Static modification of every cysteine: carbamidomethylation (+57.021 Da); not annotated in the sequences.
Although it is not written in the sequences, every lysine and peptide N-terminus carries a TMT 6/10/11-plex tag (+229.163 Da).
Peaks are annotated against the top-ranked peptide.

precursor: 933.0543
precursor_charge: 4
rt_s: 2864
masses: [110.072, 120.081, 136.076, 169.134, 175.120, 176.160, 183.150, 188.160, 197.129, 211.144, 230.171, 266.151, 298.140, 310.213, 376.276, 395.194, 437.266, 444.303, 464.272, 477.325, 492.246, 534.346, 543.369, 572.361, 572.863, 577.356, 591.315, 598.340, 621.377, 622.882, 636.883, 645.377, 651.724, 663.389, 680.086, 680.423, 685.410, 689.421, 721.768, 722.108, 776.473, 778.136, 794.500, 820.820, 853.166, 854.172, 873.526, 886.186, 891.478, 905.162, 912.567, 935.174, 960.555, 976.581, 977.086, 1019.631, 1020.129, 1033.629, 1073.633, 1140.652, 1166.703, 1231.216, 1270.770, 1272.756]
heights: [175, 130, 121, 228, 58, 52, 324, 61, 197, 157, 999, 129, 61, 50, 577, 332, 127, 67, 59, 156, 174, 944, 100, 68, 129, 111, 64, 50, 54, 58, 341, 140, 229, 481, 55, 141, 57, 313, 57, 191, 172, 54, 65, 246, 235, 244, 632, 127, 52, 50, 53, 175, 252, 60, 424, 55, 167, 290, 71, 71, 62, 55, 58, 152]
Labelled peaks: y1 +K 376.28 | y2 +T 477.33 | y3 +G 534.35 | y4 +E 663.39 | y5 +L 776.47 | y6 +P 873.53 | y6++ 437.27 | y7 +S 960.56 | y8 +L 1073.63 | b2 +TL 444.30 | b3 +V 543.37 | b6++ +NKE 572.36 | b7 +E 1272.76 | b7++ 636.88 | b8++ +P 685.41 | b10++ +PK 912.57 | b11++ +E 977.09 | b11+++ 651.72 | b12++ +L 1033.63 | b12+++ 689.42 | b13+++ +P 721.77 | b16+++ +PAE 820.82 | b17+++ +P 853.17 | b18+++ +V 886.19 | y4-H2O 645.38 | PV-CO internal 169.13 | LP-CO internal 183.15 | PV internal 197.13 | LP internal 211.14 | PPA internal 266.15 | PAE internal 298.14 | PVL internal 310.21 | PPAE internal 395.19 | PPAEP internal 492.25 | PPAEPV internal 591.32 | PPKEL internal 794.50 | cleaved tag 230.17
First choice: TLVNKEEPPKELPPAEPVLSPLEGTK - confident
PTMs: only the fixed ones; Elemental formula: C159[13C]16H290N34[15N]4O49; Explained intensity: 78%; Bond coverage: 19 of 25; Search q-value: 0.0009; From protein: Polymerase delta-interacting protein 3 (Poldip3, Q8BG81); Position in protein: 256-281; Residues whose order the peaks leave open: T1-L2, N4-E6, P9-K10, P14-E16

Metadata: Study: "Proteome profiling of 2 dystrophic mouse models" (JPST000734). The sample analysed here came from Mus musculus. Sample details: strain: C57BL/6 background; material: tibialis anterior muscle; health: mixed: healthy and Duchenne muscular dystrophy models; time: 80 weeks of age; multiplexed genotypes: wild type, mdx, mdx52 (3 mice each); fraction: IEF fraction 62. The proteins had been digested by trypsin. Which instrument and fragmentation? Q Exactive and HCD.